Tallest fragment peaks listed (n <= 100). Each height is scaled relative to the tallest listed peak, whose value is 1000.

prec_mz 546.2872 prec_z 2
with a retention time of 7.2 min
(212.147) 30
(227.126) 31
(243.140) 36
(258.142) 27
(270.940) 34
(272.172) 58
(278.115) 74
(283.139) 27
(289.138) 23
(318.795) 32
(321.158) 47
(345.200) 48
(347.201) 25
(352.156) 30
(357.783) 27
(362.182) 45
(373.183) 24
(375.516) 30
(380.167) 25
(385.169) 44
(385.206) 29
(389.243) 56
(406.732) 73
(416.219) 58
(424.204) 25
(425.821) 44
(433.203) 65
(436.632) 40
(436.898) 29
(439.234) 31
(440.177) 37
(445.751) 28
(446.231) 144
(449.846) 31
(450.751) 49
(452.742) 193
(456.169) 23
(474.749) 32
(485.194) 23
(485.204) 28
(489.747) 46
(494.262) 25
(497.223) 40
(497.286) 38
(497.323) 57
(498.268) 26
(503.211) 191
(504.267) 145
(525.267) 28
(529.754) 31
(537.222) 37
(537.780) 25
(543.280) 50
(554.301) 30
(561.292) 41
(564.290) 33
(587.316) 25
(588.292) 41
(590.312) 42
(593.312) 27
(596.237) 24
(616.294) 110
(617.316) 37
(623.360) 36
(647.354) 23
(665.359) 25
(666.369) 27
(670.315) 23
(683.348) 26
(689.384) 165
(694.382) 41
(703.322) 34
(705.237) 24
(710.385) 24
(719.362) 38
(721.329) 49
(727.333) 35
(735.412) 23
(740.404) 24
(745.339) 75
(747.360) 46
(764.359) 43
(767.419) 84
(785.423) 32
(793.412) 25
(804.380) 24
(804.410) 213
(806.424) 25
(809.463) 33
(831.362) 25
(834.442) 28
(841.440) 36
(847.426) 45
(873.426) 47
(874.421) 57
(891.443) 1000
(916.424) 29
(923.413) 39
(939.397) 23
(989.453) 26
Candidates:
1. SISDGKDLEK (confidence 0.98)
Modified residues: none | Calculated mass: 1090.5506 Da | Precursor error: +8.4 ppm | Intensity explained: 38% | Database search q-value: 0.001 | Protein's organism: Homo sapiens
Peaks accounted for:
389.243	y3
504.267	y4
689.384	y6
345.200	y6^2+
804.410	y7
891.443	y8
446.231	y8^2+
588.292	b6
703.322	b7
258.142	y2-H2O
873.426	y8-H2O
874.421	y8-NH3
494.262	y9-NH3^2+
385.169	b4-H2O
537.780	prec-NH3^2+

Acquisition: The sample was sourced from Homo sapiens. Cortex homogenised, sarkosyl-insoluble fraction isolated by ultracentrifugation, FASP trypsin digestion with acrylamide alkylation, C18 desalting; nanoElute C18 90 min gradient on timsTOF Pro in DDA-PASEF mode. The sample: material: cerebral cortex; clinical group: Alzheimer disease; extract: sarkosyl-insoluble fraction. Digestion enzyme: trypsin. Data were collected on timsTOF Pro.